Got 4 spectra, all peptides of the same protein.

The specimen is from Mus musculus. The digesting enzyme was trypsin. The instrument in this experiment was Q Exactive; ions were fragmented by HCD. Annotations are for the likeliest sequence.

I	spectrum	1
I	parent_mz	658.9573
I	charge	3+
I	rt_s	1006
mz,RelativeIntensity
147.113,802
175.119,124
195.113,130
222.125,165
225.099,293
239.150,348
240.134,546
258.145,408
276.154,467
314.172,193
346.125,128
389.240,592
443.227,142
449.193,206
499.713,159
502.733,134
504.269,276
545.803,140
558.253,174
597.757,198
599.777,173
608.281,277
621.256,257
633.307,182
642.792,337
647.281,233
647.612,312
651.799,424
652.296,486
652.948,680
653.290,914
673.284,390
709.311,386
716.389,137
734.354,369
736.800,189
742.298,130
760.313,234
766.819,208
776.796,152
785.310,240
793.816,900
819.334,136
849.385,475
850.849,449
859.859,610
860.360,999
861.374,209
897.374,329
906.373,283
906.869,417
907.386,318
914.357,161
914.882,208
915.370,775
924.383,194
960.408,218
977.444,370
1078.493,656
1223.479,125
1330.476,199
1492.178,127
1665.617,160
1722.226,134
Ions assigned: 147.113 y1; 225.099 int. SH; 239.150 b2-H2O; 240.134 b2-NH3; 258.145 y2-H2O; 276.154 y2; 346.125 int. DTE; 389.240 y3; 443.227 b4; 449.193 b8^2+; 499.713 b9^2+; 504.269 y4; 558.253 b5; 608.281 y10^2+; 621.256 b11^2+; 633.307 y5; 642.792 y11-H2O^2+; 651.799 y11^2+; 652.296 y11^2+ 13C; 652.948 parent-H2O^3+; 653.290 parent-NH3^3+; 673.284 b6; 709.311 y12^2+; 734.354 y6; 742.298 b7-H2O; 760.313 b7; 766.819 y13^2+; 785.310 b14-NH3^2+; 793.816 b14^2+; 849.385 y7; 850.849 y15-H2O^2+; 859.859 y15^2+; 860.360 y15^2+ 13C; 897.374 b8; 906.373 b16-NH3^2+; 906.869 b16-NH3^2+ 13C; 914.882 b16^2+; 915.370 y16-NH3^2+; 960.408 y8-NH3; 977.444 y8; 1078.493 y9; 1223.479 b11-H2O
Rank 1: KQGEDN(deam)SHTQDTEDLEK
Reliability: 0.99

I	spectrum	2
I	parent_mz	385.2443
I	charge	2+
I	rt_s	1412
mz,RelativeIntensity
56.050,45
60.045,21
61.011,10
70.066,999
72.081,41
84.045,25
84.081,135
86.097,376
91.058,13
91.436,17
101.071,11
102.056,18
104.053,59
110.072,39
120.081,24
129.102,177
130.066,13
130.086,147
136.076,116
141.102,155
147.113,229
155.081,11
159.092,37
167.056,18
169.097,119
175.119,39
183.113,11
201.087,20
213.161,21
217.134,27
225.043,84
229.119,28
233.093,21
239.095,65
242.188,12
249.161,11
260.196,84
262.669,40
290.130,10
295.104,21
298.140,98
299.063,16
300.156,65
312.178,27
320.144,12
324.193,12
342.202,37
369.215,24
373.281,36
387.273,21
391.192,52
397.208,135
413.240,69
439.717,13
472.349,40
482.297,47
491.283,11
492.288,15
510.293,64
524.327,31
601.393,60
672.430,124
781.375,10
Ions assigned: 70.066 P immonium; 72.081 V immonium; 84.045 E-H2O immonium; 84.081 K-NH3 immonium; 86.097 L/I immonium; 102.056 E immonium; 129.102 y1-H2O; 130.086 y1-NH3; 141.102 a2; 147.113 y1; 169.097 b2; 201.087 int. AE; 213.161 int. VL; 229.119 int. EV; 242.188 y2-H2O; 260.196 y2; 298.140 b3; 300.156 int. AEV; 324.193 int. EVL-H2O; 342.202 int. EVL; 369.215 a4; 373.281 y3; 397.208 b4; 413.240 int. AEVL; 472.349 y4; 482.297 a5; 510.293 b5; 601.393 y5; 672.430 y6
Rank 1: PAEVLIK
Reliability: 0.99

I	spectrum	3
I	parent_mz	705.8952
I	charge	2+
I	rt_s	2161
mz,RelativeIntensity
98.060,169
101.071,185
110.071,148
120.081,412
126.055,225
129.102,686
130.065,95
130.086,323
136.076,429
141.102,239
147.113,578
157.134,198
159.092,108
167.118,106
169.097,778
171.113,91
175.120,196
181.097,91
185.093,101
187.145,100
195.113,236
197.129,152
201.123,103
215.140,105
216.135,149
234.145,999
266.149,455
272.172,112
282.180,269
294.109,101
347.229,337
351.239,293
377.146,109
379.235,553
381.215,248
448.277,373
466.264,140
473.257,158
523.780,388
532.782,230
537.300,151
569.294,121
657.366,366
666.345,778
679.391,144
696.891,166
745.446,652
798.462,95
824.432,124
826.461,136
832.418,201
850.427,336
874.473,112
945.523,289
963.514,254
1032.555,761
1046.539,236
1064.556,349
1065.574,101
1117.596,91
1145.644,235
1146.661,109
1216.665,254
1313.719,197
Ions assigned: 129.102 y1-H2O; 130.086 y1-NH3; 141.102 int. PA-CO; 147.113 y1; 167.118 a2; 169.097 int. PA; 185.093 int. PS; 187.145 int. IT-CO; 195.113 b2; 197.129 int. IT-H2O; 201.123 int. IS; 215.140 int. IT; 216.135 y2-H2O; 234.145 y2; 266.149 b3; 282.180 int. PAI; 347.229 y3; 351.239 a4; 379.235 b4; 448.277 y4; 466.264 b5; 473.257 y9^2+; 537.300 b6; 569.294 int. PAISAE; 657.366 y13^2+; 666.345 b7; 696.891 parent-H2O^2+; 745.446 y7; 832.418 b9-H2O; 850.427 b9; 874.473 y8; 945.523 y9; 963.514 b10; 1032.555 y10; 1046.539 b11-H2O; 1064.556 b11; 1145.644 y11; 1216.665 y12; 1313.719 y13
Rank 1: PPAISAEPSITLSK
Reliability: 0.99

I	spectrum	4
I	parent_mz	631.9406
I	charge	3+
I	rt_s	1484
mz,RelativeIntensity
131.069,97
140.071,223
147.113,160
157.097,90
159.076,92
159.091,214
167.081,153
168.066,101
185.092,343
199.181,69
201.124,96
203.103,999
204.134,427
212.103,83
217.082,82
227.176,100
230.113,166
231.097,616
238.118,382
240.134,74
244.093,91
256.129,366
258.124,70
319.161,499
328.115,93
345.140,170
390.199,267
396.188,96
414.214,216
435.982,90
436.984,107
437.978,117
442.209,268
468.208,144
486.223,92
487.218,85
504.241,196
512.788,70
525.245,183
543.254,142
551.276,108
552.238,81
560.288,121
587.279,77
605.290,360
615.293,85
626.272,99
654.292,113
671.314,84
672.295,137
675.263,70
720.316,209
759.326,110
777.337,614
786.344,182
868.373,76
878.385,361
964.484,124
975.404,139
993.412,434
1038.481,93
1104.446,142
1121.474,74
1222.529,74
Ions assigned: 147.113 y1; 157.097 int. PS-CO; 159.076 int. SA; 159.091 W immonium; 167.081 int. PS-H2O; 185.092 int. PS; 203.103 a2; 204.134 y2; 212.103 int. TQ-H2O; 217.082 int. DT; 230.113 int. TQ; 231.097 b2; 238.118 int. PSA-H2O; 244.093 int. QD; 256.129 int. PSA; 258.124 int. AW; 319.161 y3; 345.140 int. TQD; 390.199 y4; 442.209 int. PSAW; 468.208 b5-H2O; 486.223 b5; 487.218 y5-NH3; 504.241 y5; 543.254 int. PSAWT; 552.238 y11-H2O^2+; 587.279 y6-H2O; 605.290 y6; 626.272 parent-NH3^3+; 654.292 b6-H2O; 671.314 int. PSAWTQ; 672.295 b6; 720.316 y7; 759.326 y8-H2O; 777.337 y8; 878.385 y9; 975.404 y10-H2O; 993.412 y10; 1104.446 y11-NH3; 1121.474 y11; 1222.529 y12
Rank 1: TEPSAWTQDTGDTNAN(deam)GK
Reliability: 0.99

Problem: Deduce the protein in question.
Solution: Protein LYRIC (Mtdh, Q80WJ7).

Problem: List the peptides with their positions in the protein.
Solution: TEPSAWTQDTGDTNANGK (314-331), KQGEDNSHTQDTEDLEK (448-464), PAEVLIK (495-501), PPAISAEPSITLSK (510-523).

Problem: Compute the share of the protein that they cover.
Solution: Together they cover 56 out of 579 residues (10%).